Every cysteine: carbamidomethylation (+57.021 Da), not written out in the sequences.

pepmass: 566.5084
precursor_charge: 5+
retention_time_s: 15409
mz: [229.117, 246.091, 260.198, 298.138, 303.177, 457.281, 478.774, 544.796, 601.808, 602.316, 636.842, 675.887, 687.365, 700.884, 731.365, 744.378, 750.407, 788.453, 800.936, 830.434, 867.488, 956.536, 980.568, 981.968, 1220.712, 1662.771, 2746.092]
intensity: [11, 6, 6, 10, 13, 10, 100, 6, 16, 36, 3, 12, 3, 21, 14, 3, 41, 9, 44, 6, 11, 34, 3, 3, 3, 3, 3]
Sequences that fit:
1. GKGITPEALLTFIDGLDMPAEAKAELK, 0.90
Modified residues: none | Molecular formula: C127H210N30O40S | Calculated monoisotopic mass: 2827.5041 Da | Backbone bonds with an ion: 8 of 26 | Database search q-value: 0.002 | Protein: Adenylosuccinate lyase (purB, Q88FR7) | Taxon: Pseudomonas putida | Order taken from the database: G1-T5, P6-L9, T11-I13, D14-L16, D17-M18, P19-A20, E21-E25, L26-K27
Annotated peaks: 229.12 -> int(ID), 260.20 -> y2, 298.14 -> int(PEA), 457.28 -> b5, 478.77 -> y9^2, 601.81 -> y11^2, 744.38 -> y14^2, 788.45 -> y7, 867.49 -> b9, 956.54 -> y9, 980.57 -> b10

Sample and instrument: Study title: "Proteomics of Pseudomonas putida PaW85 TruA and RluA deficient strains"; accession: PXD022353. The sample material stems from Pseudomonas putida KT2440. Experimental condition: strain: PaW85 (KT2440 isogenic); material: whole cells; genotype: wild type; medium: M9 glucose + casamino acids; time: mid-log phase. Protein digestion was performed with trypsin. Recorded on LTQ Orbitrap XL.